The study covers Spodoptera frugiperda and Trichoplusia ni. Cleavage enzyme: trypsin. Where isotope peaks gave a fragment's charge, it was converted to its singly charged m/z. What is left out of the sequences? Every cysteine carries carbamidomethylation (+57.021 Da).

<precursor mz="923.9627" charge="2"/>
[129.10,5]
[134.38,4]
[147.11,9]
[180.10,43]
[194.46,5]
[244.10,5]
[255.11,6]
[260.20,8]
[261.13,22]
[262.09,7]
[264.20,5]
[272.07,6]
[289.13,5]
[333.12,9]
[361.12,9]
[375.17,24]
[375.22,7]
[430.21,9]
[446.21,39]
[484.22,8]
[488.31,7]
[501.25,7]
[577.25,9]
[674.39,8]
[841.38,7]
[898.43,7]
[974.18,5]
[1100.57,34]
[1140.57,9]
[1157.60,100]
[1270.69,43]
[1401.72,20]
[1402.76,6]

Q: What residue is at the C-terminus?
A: Lysine, written K.

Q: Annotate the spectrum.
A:
y_1 +K: 147.11
y_2 +L: 260.20
y_3 +D: 375.22
y_4 +L: 488.31
y_5 +W: 674.39
y_9: 1100.57
y_10 +G: 1157.60
y_11 +I: 1270.69
y_12 +M: 1401.72
b_2 +LM[+15.9949]: 261.13
b_3 +N: 375.17
b_4 +A: 446.21
b_5 +M: 577.25
y_1-H2O: 129.10
y_10-NH3: 1140.57
int M[+15.9949]N: 262.09
int M[+15.9949]NA: 333.12
int NAMI: 430.21

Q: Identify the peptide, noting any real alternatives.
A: LM[+15.9949]NAMIGPSQNWLDLK (confident, 99%)

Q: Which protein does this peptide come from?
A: Nuclear pore complex protein Nup93-like (LOC118273474, A0A9R0DR69, Spodoptera frugiperda), residues 141 to 156 (not unique: other genes encoding it, 2).

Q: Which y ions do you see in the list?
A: y1, y2, y3, y4, y5, y9, y10, y11 and y12.

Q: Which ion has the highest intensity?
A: It is y_10 at m/z 1157.60: the last 10 residues (GPSQNWLDLK), charge 1+.

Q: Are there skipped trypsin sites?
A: None present.